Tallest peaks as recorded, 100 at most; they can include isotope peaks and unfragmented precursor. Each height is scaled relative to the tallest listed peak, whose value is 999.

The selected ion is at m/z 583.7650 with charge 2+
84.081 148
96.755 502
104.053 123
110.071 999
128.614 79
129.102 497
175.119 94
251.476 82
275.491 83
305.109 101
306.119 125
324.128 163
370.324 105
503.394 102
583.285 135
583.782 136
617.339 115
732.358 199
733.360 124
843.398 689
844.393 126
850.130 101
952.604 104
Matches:
  EGHPYYSSAR: 60%
Neutral mass: 1165.515 Da
Fragment assignments:
110.071 → imm H
175.119 → y1
306.119 → b3-H2O
324.128 → b3
843.398 → y7

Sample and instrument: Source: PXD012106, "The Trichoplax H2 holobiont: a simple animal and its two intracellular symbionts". Biological source: Trichoplax sp. H2. Experimental condition: material: whole animals. Enzyme: trypsin. The peptide ions were fragmented by HCD; the mass spectrometer was Q Exactive.